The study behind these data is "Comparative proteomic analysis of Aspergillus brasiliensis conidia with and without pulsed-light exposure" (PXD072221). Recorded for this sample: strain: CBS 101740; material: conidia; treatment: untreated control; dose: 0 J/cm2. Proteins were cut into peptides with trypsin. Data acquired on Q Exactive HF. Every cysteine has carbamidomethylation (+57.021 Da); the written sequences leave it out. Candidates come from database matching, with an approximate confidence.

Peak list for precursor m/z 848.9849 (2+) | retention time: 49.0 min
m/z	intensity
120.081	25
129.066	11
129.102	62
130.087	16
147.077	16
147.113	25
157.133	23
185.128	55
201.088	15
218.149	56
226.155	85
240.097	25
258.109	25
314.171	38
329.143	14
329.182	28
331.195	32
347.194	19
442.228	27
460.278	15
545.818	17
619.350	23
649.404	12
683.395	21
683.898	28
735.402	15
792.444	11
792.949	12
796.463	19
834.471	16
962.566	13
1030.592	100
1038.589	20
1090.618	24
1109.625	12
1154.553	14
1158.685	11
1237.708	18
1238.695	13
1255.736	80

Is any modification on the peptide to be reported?
No modification to report.

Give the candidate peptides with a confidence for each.
LAEQPKPVVQFLEAK
Posterior probability: 99%

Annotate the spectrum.
120.08 [imm. F] | 129.10 [y1-H2O] | 130.09 [y1-NH3] | 147.11 [y1] | 157.13 [a2] | 185.13 [b2] | 201.09 [AE internal] | 218.15 [y2] | 226.16 [PK internal] | 240.10 [EQ-H2O internal] | 258.11 [EQ internal] | 314.17 [b3] | 329.14 [AEQ internal] | 329.18 [y3-H2O] | 347.19 [y3] | 442.23 [b4] | 460.28 [y4] | 545.82 [b10++] | 619.35 [b11++] | 649.40 [PKPVVQ internal] | 683.40 [y12-H2O++] | 683.90 [y12-H2O++ M+1] | 735.40 [y6] | 792.44 [y14++] | 792.95 [y14++ M+1] | 834.47 [y7] | 962.57 [b9] | 1030.59 [y9] | 1090.62 [b10] | 1158.69 [y10] | 1255.74 [y11]

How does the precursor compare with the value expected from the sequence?
Theoretical m/z 848.9853; mass error -0.4 ppm.